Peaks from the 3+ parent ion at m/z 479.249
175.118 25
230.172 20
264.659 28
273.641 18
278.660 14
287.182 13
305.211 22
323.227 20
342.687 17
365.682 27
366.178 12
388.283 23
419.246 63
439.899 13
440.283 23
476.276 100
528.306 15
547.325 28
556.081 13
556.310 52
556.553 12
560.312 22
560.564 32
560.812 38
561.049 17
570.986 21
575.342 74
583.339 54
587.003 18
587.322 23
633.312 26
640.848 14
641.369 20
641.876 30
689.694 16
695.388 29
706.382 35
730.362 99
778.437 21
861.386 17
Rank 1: [+304.2071]-NGVMPSHFSR (99%)
Calculated mass: 1434.7363 Da
Fragment assignments: 175.118 is y(1), 273.641 is y(4)++, 305.211 is intact tag, 365.682 is y(6)++, 476.276 is b(2), 575.342 is b(3), 633.312 is y(5), 706.382 is b(4), 730.362 is y(6), 861.386 is y(7)

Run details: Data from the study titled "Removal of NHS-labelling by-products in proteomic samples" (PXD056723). Species in the dataset: Homo sapiens and Bos taurus. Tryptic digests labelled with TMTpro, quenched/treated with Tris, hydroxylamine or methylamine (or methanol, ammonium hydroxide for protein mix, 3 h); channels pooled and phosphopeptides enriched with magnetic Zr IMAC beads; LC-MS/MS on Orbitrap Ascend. The sample: strain: Expi293; material: cell line tryptic peptides; treatment: Tris quench. Digested with trypsin. Mass spectrometer Orbitrap Ascend, fragmentation HCD.